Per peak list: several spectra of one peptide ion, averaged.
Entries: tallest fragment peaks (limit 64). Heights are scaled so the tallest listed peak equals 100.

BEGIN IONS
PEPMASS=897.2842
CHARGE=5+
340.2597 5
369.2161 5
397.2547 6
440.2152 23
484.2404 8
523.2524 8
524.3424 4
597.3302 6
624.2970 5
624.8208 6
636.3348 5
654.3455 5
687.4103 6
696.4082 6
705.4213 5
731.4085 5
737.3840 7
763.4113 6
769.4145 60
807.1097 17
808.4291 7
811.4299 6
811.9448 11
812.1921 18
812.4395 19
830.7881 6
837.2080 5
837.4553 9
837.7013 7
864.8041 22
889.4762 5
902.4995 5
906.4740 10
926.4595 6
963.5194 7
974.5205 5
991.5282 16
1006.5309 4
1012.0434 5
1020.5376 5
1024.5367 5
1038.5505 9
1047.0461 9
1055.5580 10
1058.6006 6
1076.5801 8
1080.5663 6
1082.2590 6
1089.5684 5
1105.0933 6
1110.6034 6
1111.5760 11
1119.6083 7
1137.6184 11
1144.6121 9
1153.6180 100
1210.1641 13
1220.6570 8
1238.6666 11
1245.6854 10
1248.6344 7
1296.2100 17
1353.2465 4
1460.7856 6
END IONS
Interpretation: LLLTTYFEGVTPNLDTITALPVQGLHVDLVHGKDDVAELHK
Match confidence: 0.99
Chemical formula: C204H325N51O62; Theoretical neutral mass: 4481.3846 Da; Share of listed intensity explained: 68%; Bond coverage: 21 of 40; Source protein: 5-methyltetrahydropteroyltriglutamate--homocysteine methyltransferase (metE, P25665); Residues: 238-278; Organism: Escherichia coli; Residues the ladder does not order: T4-Y6, F7-G9, P12-I17, G24-L25, H26-D28, L29-V30, G32-K33, A37-E38, L39-K41
Explained peaks: y_3 (397.2547), y_5 (597.3302), y_6 (696.4082), y_7 (811.4299), y_8 (926.4595), y_10 (1111.5760), y_11 (1248.6344), y_11^2+ (624.8208), y_13 (1460.7856), y_16^2+ (906.4740), y_18^2+ (991.5282), y_19^2+ (1055.5580), y_20^2+ (1105.0933), y_21^2+ (1153.6180), y_21^3+ (769.4145), y_22^2+ (1210.1641), y_22^3+ (807.1097), y_23^2+ (1245.6854), y_23^3+ (830.7881), y_24^2+ (1296.2100), y_30^3+ (1082.2590), b_3 (340.2597), b_6 (705.4213), b_9 (1038.5505), b_10 (1137.6184), b_11 (1238.6666), y_19-NH3^2+ (1047.0461), y_21-H2O^2+ (1144.6121), b_5-H2O (524.3424), b_6-H2O (687.4103), b_8-H2O (963.5194), b_9-H2O (1020.5376), b_10-H2O (1119.6083), b_11-H2O (1220.6570), PNLD internal (440.2152), PNLDTI internal (654.3455)

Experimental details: The sample is from Escherichia coli. Ion dissociation was performed by HCD.